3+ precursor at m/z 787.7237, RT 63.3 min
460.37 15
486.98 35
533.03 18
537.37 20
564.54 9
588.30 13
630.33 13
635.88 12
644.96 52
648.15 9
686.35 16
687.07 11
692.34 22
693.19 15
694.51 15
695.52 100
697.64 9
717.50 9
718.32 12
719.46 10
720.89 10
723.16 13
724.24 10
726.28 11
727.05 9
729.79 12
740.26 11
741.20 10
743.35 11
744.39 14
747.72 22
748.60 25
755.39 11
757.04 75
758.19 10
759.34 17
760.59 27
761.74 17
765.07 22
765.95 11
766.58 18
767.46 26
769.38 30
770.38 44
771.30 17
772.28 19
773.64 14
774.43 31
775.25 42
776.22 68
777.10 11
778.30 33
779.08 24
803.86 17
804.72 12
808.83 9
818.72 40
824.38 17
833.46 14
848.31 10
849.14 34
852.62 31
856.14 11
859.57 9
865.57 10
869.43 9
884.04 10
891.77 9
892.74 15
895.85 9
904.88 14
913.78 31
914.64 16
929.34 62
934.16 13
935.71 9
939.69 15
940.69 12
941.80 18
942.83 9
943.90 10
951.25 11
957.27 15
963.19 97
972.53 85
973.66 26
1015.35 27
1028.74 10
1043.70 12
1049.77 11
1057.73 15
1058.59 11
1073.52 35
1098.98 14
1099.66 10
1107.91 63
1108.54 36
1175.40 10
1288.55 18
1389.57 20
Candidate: M(ox)SSGNLLEQAQLTPSEVQDAVK
Probability correct: 0.90
Other possibilities: nothing close
Modified residues: oxidation on M1; Elemental formula: C98H165N27O38S; Calculated mass: 2360.1530 Da; Cleavages seen: 4 of 21; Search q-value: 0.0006
Marked peaks:
972.53  y9+
486.98  y9++
1073.52  y10+
848.31  b8+
1175.40  b11+
1288.55  b12+
644.96  b12++
1389.57  b13+
695.52  b13++
778.30  b15-H2O++
588.30  b11++ or b6-H2O+
1107.91  y21++ or b21++
973.66  y9+ M+1

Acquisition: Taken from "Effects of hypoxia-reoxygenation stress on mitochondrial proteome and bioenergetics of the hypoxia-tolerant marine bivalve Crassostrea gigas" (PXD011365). The biological source of the sample is Magallana gigas. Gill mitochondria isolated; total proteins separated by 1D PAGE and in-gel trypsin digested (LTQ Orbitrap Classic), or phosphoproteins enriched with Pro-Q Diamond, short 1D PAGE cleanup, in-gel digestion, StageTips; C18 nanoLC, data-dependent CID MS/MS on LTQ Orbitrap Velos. Experimental condition: material: gill mitochondria. The proteins underwent trypsin digestion. Acquired with CID fragmentation. The fragment scans are low resolution (about ±0.5 m/z).